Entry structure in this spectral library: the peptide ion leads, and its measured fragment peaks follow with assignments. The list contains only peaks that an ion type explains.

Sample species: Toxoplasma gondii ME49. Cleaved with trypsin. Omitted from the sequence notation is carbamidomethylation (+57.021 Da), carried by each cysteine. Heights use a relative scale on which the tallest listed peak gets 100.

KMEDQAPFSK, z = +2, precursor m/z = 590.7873
147.1130 26 y1
216.1340 12 y2-H2O
234.1450 37 y2
260.1430 15 b2
400.6830 12 b7(2+)
478.2660 80 y4
504.2130 24 b4
549.3040 12 y5
581.7790 27 precursor-H2O(2+)
582.2730 62 precursor-NH3(2+)
660.3370 14 y6-NH3
675.3160 17 a6
677.3610 45 y6
703.3070 36 b6
792.3880 30 y7
903.4200 15 y8-H2O
921.4330 91 y8
947.4300 22 b8
1034.4640 20 b9
1052.4720 100 y9
How sure: very high, 99%

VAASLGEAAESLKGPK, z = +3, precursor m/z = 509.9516
171.1128 49 b2
242.1472 8 b3
311.1710 6 b4-H2O
504.2770 6 precursor-NH3(3+)
515.2820 5 y10(2+)
543.7930 32 y11(2+)
600.3354 36 y12(2+)
629.3980 12 y6
643.8500 31 y13(2+)
670.3640 10 y14-H2O(2+)
679.3700 100 y14(2+)
705.8830 9 y15-H2O(2+)
714.8880 41 y15(2+)
758.4351 23 y7
829.4730 35 y8
900.5160 30 y9
1029.5590 13 y10
1086.5790 34 y11
How sure: very high, 99%

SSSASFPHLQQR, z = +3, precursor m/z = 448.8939
147.0760 42 a2
157.0610 7 b2-H2O
159.0770 13 int. SA
175.0720 26 b2
175.1190 12 y1
207.1130 18 int. SF-CO
228.0980 13 int. SSA-H2O
235.1100 8 int. SF
244.0930 13 b3-H2O
246.1090 10 int. SSA
341.1930 20 y5(2+)
389.7200 78 y6(2+)
431.2360 25 y3
463.2540 21 y7(2+)
497.7640 9 y8-H2O(2+)
506.7700 44 y8(2+)
542.2890 15 y9(2+)
544.3200 29 y4
585.8040 93 y10(2+)
620.3150 13 y11-H2O(2+)
629.3210 28 y11(2+)
681.3850 9 y5
778.4330 100 y6
How sure: very high, 99%

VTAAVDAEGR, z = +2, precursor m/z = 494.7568
145.0970 4 int. TA-CO
173.0920 6 int. TA
173.1290 33 a2
175.1190 4 y1
183.1130 20 b2-H2O
201.1240 27 b2
232.1410 7 y2
242.1500 3 int. AAV
244.1290 4 int. TAA
244.1660 25 a3
254.1500 23 b3-H2O
272.1610 5 b3
315.2030 10 a4
343.1980 16 b4
394.6980 3 y8(2+)
432.2200 14 y4
442.2660 4 b5
485.7550 16 precursor-H2O(2+)
547.2480 50 y5
646.3160 45 y6
717.3530 42 y7
788.3900 100 y8
889.4380 23 y9
How sure: very high, 99%

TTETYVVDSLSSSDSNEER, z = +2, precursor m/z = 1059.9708
175.1190 15 y1
185.0920 16 b2-H2O
314.1350 29 b3-H2O
415.1820 13 b4-H2O
433.1930 13 b4
578.2450 25 b5-H2O
677.3120 18 b6-H2O
695.3250 13 b6
749.3070 13 y6
776.3840 15 b7-H2O
836.3370 34 y7
923.3710 31 y8
978.4410 12 b9-H2O
1010.4010 97 y9
1123.4860 33 y10
1210.5200 20 y11
1325.5450 79 y12
1406.6000 13 y13-H2O
1424.6150 100 y13
1523.6851 54 y14
How sure: very high, 99%